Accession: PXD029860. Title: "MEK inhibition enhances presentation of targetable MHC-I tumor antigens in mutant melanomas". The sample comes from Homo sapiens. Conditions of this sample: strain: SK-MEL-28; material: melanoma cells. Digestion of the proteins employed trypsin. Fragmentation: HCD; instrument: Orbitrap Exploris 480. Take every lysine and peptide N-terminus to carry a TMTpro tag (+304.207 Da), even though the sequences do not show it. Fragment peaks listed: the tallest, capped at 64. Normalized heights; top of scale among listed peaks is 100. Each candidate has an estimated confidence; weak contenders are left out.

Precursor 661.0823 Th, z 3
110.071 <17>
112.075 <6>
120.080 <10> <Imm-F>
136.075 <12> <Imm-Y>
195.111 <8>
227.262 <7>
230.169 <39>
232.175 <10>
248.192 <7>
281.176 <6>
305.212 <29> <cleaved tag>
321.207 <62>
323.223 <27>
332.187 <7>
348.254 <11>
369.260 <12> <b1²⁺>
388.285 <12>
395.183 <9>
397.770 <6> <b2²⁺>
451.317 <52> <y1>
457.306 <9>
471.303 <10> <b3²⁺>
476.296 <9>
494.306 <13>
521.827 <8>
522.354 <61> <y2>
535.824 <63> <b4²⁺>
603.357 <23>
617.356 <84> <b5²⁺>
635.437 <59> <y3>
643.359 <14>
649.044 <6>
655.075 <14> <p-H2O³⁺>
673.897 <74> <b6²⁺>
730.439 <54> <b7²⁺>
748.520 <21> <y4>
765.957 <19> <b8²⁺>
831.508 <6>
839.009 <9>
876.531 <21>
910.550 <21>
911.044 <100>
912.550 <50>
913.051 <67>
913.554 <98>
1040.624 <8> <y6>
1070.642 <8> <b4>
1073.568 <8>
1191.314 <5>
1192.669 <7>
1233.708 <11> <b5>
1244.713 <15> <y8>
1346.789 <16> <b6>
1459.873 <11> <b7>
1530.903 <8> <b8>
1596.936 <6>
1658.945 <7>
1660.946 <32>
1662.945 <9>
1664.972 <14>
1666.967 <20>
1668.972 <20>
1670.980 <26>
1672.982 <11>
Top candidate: KGFEYILAK
Confidence: 0.99
Other candidates: none close
PTMs: only the fixed ones
Elemental formula: C76[13C]21H156N14[15N]6O22
Calculated monoisotopic mass: 1980.2230 Da
Mass error: +1.1 ppm
Matched intensity: 44%
Bonds covered: 8 of 8
Source protein: PRELI domain-containing protein 1, mitochondrial (PRELID1, Q9Y255)
Peptide ends: one end was not made by the enzyme
Residues whose order the peaks leave open: none